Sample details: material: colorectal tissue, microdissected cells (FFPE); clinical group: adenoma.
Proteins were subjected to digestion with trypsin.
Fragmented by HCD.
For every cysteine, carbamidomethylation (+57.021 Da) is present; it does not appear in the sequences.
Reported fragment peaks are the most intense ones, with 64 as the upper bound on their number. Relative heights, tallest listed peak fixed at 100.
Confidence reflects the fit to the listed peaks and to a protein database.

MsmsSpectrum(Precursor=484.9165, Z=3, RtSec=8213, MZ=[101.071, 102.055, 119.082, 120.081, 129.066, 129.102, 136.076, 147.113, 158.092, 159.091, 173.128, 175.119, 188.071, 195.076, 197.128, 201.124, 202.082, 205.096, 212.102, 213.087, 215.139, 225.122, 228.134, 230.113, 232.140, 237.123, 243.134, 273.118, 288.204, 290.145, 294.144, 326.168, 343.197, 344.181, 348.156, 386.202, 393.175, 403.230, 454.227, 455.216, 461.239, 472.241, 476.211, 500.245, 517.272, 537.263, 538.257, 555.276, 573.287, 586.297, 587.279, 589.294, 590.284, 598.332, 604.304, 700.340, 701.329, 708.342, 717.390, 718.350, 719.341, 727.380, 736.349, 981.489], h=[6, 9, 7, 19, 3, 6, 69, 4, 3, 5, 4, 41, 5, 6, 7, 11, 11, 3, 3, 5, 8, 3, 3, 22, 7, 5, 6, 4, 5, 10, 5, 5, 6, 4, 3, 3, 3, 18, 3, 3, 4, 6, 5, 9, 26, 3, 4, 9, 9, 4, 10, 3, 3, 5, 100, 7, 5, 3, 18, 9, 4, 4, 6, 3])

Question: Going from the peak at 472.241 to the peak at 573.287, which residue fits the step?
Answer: The interval measures 101.046 and matches threonine (T), residue mass 101.048.

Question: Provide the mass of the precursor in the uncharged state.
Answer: The expression (m/z − 1.00728) × 3 evaluates to 1451.728 Da.

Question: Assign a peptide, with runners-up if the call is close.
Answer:
  TQLETYISNLDR	secure

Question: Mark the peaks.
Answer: y1 +R 175.119; y2 +D 290.145; y3 +L 403.230; y4 +N 517.272; y5 +S 604.304; y6 +I 717.390; b2 +TQ 230.113; b3 +L 343.197; b4 +E 472.241; b5 +T 573.287; b6 +Y 736.349; y1-NH3 158.092; y2-NH3 273.118; y3-NH3 386.202; y4-NH3 500.245; y5-H2O 586.297; y5-NH3 587.279; y5-NH3++ 294.144; b2-H2O 212.102; b2-NH3 213.087; b3-NH3 326.168; b4-H2O 454.227; b4-NH3 455.216; b5-H2O 555.276; internal IS-CO 173.128; internal IS 201.124; internal SN 202.082; internal LE-CO 215.139; internal LE-H2O 225.122; internal NL 228.134; internal LE 243.134; internal LET 344.181; imm(Q) 101.071; imm(E) 102.055; imm(Y) 136.076

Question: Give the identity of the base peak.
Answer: m/z 604.304 is y5: the last 5 residues (SNLDR), charge 1+.

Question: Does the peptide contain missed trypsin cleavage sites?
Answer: No missed cleavages.

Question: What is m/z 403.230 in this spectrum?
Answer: Identity of m/z 403.230: y3 - the last 3 residues (LDR), charge 1+.